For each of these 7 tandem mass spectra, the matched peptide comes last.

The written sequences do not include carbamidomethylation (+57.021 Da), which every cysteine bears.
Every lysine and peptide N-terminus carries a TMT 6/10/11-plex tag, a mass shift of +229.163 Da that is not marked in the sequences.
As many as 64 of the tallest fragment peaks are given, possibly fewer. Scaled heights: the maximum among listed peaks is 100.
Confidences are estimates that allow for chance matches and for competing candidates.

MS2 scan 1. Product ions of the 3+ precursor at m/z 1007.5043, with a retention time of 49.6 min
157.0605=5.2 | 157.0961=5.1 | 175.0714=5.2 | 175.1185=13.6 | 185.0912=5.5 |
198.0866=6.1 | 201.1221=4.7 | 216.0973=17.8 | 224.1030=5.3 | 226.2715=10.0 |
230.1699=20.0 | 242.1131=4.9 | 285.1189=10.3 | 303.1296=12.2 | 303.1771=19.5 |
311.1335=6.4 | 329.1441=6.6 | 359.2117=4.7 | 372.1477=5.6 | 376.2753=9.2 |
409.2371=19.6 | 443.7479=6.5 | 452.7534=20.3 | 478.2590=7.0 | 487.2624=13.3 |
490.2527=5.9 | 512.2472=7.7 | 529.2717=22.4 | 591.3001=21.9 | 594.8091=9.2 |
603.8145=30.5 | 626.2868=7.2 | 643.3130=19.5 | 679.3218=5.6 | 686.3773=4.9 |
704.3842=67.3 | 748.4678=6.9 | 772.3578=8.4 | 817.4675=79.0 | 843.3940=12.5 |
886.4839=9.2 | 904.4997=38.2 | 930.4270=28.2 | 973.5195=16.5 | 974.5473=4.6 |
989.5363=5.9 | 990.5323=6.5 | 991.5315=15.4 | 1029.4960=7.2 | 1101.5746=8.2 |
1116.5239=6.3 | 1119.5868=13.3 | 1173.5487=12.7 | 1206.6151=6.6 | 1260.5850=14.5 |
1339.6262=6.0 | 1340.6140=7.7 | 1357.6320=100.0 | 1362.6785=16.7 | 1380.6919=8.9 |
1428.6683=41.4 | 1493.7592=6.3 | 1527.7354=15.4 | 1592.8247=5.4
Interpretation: EMTLLSSQSSSLVAPSGSVSAENPEQR 99%
Assignments:
175.1185,y1
303.1771,y2
529.2717,y4
643.3130,y5
772.3578,y6
843.3940,y7
930.4270,y8
1029.4960,y9
1116.5239,y10
1173.5487,y11
1260.5850,y12
1357.6320,y13
679.3218,y13^2
1428.6683,y14
1527.7354,y15
359.2117,b1
490.2527,b2
591.3001,b3
704.3842,b4
817.4675,b5
904.4997,b6
991.5315,b7
1119.5868,b8
1206.6151,b9
1380.6919,b11
1493.7592,b12
1592.8247,b13
512.2472,y4-NH3
626.2868,y5-NH3
1339.6262,y13-H2O
1340.6140,y13-NH3
686.3773,b4-H2O
886.4839,b6-H2O
973.5195,b7-H2O
1101.5746,b8-H2O
1362.6785,b11-H2O
157.0605,int. SS-H2O
157.0961,int. PS-CO
175.0714,int. SS
185.0912,int. PS
198.0866,int. SQ-H2O
201.1221,int. LS
216.0973,int. SQ
224.1030,int. PSG-H2O
242.1131,int. PSG
285.1189,int. SSQ-H2O
303.1296,int. SSQ
329.1441,int. PSGS
230.1699,whole tag

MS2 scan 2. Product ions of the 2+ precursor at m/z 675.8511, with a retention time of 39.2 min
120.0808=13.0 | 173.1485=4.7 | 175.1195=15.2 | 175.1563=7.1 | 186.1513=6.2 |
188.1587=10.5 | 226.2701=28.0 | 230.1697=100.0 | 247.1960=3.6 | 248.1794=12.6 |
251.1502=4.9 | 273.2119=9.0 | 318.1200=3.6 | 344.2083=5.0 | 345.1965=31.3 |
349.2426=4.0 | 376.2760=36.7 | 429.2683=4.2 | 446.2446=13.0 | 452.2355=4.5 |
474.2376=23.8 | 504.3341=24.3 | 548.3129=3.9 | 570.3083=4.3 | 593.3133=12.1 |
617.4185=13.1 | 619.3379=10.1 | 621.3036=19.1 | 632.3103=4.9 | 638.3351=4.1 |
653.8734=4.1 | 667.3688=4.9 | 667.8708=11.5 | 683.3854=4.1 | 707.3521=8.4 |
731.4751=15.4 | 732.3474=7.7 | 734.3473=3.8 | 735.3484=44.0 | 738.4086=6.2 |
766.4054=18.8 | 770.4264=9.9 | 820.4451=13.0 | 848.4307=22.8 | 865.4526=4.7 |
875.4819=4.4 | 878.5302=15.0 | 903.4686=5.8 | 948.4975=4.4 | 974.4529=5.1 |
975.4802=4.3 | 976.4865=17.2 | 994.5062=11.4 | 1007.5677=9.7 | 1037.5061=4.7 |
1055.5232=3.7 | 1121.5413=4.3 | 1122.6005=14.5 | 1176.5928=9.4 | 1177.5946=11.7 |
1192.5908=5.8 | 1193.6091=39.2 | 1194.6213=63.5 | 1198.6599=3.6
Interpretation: FGNAFHLCR 90%
Assignments:
175.1195,y1
732.3474,y5
974.4529,y8
548.3129,b3
619.3379,b4
766.4054,b5
903.4686,b6
452.2355,b6^2
1176.5928,b8
318.1200,y2-NH3
349.2426,a1
738.4086,a5
120.0808,imm F
230.1697,whole tag
1177.5946,b8 M+1

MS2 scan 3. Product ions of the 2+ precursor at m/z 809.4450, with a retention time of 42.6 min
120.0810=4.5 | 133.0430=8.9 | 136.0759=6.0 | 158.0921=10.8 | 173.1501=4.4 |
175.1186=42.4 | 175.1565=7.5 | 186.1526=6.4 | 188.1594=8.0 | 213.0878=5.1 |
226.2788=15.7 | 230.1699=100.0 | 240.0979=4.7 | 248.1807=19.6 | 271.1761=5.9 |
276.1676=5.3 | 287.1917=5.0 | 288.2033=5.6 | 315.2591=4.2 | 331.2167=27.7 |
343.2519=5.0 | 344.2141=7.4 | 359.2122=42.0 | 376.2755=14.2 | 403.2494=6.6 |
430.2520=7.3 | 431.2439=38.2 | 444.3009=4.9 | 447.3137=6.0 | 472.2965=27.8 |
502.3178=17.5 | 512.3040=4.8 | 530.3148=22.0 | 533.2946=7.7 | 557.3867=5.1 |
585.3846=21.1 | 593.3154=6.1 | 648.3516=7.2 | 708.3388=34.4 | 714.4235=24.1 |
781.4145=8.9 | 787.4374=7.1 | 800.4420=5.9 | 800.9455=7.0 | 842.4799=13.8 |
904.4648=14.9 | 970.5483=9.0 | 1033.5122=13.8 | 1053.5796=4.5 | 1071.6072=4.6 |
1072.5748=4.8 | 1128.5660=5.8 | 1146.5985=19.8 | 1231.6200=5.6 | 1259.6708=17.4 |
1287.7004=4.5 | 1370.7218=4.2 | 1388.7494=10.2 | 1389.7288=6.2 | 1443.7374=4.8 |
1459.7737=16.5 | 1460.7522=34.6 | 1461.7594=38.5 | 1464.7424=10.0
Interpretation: ELLEQQTCVLR 99%
Assignments:
175.1186,y1
288.2033,y2
648.3516,y5
904.4648,y7
1033.5122,y8
1146.5985,y9
1259.6708,y10
359.2122,b1
472.2965,b2
585.3846,b3
714.4235,b4
842.4799,b5
970.5483,b6
1071.6072,b7
1231.6200,b8
158.0921,y1-NH3
271.1761,y2-NH3
1128.5660,y9-H2O
1053.5796,b7-H2O
331.2167,a1
444.3009,a2
557.3867,a3
800.4420,precursor-H2O^2
800.9455,precursor-NH3^2
133.0430,imm C(cam)
230.1699,whole tag

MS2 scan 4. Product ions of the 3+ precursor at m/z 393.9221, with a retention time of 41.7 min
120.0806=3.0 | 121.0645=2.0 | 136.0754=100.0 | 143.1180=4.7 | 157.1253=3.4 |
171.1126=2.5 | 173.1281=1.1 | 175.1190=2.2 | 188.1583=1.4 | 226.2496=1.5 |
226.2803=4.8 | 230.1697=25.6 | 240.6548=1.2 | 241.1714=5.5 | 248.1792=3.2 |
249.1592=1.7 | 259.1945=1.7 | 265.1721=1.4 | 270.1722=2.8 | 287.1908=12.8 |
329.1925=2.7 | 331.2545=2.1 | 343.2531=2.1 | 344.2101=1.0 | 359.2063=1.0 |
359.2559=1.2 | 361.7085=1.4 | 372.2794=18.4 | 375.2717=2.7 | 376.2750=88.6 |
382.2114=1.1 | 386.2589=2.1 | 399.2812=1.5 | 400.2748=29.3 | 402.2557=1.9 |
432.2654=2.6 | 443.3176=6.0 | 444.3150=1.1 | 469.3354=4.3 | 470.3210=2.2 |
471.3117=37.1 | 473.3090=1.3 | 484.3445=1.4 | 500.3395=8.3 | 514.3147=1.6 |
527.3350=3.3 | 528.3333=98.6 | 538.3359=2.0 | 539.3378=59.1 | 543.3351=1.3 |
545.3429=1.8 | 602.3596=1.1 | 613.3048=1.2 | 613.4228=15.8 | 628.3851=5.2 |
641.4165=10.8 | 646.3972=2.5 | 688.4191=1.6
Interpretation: GIAGLYK 99%
Assignments:
376.2750,y1
539.3378,y2
270.1722,y2^2
287.1908,b1
400.2748,b2
471.3117,b3
528.3333,b4
641.4165,b5
259.1945,a1
372.2794,a2
443.3176,a3
500.3395,a4
613.4228,a5
143.1180,int. GL-CO
171.1126,int. GL
136.0754,imm Y
230.1697,whole tag

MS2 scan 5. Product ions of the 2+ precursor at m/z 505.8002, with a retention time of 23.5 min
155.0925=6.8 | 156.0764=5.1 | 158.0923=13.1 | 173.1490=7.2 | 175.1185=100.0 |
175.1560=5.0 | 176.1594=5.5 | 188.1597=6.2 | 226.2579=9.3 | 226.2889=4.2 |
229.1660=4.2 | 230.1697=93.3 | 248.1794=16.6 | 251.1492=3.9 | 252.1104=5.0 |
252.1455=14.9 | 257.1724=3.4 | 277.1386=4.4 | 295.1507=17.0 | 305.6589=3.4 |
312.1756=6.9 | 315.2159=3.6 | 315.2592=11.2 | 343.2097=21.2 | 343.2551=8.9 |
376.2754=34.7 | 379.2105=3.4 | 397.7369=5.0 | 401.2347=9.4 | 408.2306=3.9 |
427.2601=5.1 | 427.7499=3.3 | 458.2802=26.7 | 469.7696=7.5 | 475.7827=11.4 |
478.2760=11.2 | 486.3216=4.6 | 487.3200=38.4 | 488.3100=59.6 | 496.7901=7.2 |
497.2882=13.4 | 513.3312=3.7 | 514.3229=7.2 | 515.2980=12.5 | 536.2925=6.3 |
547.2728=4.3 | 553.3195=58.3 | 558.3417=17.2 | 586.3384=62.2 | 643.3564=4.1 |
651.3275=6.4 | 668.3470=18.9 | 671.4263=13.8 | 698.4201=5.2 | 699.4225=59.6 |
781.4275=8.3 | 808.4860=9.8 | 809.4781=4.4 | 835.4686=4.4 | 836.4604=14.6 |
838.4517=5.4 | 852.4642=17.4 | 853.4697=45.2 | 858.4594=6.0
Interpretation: IDGALHR 98%
Assignments:
175.1185,y1
312.1756,y2
553.3195,y5
668.3470,y6
343.2551,b1
458.2802,b2
515.2980,b3
586.3384,b4
699.4225,b5
158.0923,y1-NH3
295.1507,y2-NH3
408.2306,y3-NH3
536.2925,y5-NH3
315.2592,a1
558.3417,a4
671.4263,a5
496.7901,precursor-H2O^2
497.2882,precursor-NH3^2
251.1492,int. LH
379.2105,int. GALH
230.1697,whole tag

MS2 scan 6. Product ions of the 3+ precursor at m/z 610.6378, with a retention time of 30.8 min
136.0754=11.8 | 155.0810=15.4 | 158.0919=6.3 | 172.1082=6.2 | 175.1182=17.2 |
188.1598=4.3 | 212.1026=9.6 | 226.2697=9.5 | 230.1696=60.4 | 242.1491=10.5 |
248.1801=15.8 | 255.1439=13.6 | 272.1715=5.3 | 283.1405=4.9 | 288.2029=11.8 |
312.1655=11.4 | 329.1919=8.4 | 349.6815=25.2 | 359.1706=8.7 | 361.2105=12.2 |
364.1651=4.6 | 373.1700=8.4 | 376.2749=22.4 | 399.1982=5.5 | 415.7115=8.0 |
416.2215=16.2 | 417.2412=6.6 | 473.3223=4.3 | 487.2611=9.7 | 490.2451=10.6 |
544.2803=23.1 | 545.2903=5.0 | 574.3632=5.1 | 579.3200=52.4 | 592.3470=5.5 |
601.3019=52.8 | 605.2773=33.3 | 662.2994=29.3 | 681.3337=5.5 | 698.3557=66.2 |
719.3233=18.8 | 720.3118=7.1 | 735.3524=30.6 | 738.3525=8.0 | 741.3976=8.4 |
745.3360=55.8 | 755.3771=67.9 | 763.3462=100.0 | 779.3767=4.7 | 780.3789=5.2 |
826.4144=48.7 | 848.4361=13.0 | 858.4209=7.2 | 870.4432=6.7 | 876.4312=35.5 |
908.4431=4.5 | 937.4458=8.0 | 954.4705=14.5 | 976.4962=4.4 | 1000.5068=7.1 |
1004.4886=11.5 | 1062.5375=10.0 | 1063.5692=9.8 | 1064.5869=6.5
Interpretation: MEDGTLQAGPGGASGPR 99%
Assignments:
175.1182,y1
272.1715,y2
329.1919,y3
416.2215,y4
487.2611,y5
544.2803,y6
601.3019,y7
698.3557,y8
349.6815,y8^2
755.3771,y9
826.4144,y10
954.4705,y11
735.3524,y16^2
361.2105,b1
605.2773,b3
662.2994,b4
763.3462,b5
876.4312,b6
1004.4886,b7
158.0919,y1-NH3
255.1439,y2-NH3
312.1655,y3-NH3
399.1982,y4-NH3
681.3337,y8-NH3
738.3525,y9-NH3
937.4458,y11-NH3
745.3360,b5-H2O
858.4209,b6-H2O
848.4361,a6
976.4962,a7
155.0810,int. GP
212.1026,int. GPG
242.1491,int. LQ
283.1405,int. AGPG
230.1696,whole tag

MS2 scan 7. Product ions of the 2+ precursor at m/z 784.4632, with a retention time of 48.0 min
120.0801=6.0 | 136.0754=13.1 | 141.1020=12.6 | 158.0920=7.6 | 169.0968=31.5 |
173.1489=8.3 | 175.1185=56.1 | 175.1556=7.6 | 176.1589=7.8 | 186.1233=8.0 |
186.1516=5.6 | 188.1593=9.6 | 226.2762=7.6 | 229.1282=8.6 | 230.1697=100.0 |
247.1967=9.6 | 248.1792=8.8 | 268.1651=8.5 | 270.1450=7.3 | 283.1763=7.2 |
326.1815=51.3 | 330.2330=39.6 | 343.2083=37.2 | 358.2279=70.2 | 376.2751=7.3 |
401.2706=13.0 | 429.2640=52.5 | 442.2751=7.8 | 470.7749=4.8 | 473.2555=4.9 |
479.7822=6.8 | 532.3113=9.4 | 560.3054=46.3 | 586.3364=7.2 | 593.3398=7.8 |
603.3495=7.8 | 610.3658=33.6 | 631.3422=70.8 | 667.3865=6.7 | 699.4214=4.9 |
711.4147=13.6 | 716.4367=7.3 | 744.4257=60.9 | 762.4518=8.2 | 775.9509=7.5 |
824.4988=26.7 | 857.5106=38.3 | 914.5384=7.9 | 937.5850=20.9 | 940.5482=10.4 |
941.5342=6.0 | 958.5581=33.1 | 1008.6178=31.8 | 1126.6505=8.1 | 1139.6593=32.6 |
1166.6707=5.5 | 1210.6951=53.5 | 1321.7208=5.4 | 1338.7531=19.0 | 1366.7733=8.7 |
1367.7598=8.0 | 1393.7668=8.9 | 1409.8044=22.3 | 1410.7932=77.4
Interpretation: QAMAILTPAVPAR 99%
Assignments:
175.1185,y1
343.2083,y3
442.2751,y4
610.3658,y6
711.4147,y7
824.4988,y8
937.5850,y9
1008.6178,y10
1139.6593,y11
1210.6951,y12
358.2279,b1
429.2640,b2
560.3054,b3
631.3422,b4
744.4257,b5
857.5106,b6
958.5581,b7
1126.6505,b9
158.0920,y1-NH3
229.1282,y2-NH3
326.1815,y3-NH3
593.3398,y6-NH3
940.5482,b7-H2O
941.5342,b7-NH3
330.2330,a1
401.2706,a2
532.3113,a3
603.3495,a4
775.9509,precursor-NH3^2
141.1020,int. PA-CO
169.0968,int. PA
268.1651,int. PAV
270.1450,int. TPA
230.1697,whole tag

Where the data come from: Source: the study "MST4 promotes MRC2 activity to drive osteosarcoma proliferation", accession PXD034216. Source species: Homo sapiens. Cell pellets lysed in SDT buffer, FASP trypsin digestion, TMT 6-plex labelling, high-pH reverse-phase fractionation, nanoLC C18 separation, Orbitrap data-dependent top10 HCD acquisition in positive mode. Conditions of this sample: strain: SaOS-2; material: osteosarcoma cells; tmt mix: MST4 overexpression and empty vector control, three replicates each. The sample was digested using trypsin. Instrument: Orbitrap Fusion (fragmentation by HCD).